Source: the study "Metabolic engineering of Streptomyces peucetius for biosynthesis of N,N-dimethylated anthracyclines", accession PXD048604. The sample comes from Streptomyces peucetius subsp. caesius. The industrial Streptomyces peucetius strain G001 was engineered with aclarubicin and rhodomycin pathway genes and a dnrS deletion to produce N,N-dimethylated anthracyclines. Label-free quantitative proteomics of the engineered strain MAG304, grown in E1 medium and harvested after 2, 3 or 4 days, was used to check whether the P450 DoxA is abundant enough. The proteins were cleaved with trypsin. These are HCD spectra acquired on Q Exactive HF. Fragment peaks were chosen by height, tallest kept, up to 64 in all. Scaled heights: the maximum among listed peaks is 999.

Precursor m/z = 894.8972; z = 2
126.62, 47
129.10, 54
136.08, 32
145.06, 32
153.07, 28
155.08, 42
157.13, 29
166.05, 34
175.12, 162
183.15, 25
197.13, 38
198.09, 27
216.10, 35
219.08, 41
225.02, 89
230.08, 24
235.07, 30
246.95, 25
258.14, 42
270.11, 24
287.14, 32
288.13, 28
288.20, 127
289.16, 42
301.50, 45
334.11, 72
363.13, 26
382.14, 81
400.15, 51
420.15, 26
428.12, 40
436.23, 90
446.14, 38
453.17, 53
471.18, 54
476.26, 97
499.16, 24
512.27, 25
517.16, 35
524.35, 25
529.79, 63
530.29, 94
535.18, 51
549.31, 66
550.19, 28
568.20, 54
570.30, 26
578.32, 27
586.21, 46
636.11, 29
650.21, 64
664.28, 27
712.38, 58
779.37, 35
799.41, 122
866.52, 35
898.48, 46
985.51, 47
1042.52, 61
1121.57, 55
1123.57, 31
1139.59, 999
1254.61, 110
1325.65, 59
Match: N(deam)GGSM(ox)ADPGSVSYLFNR
Chance of being right: 98%
Also possible: none
Modifications: deamidation on N1 and oxidation on M5 | Calculated mass: 1787.7785 Da | Matched intensity: 62% | Measured neutral mass: 1787.780 Da | Stretches of unproven order: N1-G3, S4-M5, P8-G9
Interpreted peaks:
- immonium Y, 136.08
- a2, 145.06
- int. PG, 155.08
- y1, 175.12
- int. M(ox)A, 219.08
- b3, 230.08
- int. SM(ox), 235.07
- int. DPG, 270.11
- y2, 289.16
- int. M(ox)AD, 334.11
- int. GSM(ox)A, 363.13
- b5-CH4SO, 400.15
- y3, 436.23
- b5-H2O, 446.14
- b6-CH4SO, 471.18
- b6-H2O, 517.16
- b6, 535.18
- y4, 549.31
- y10++, 570.30
- b7-CH4SO, 586.21
- b7, 650.21
- y5, 712.38
- y6, 799.41
- y7, 898.48
- y8, 985.51
- y10-H2O, 1121.57
- y10, 1139.59
- y11, 1254.61
- y12, 1325.65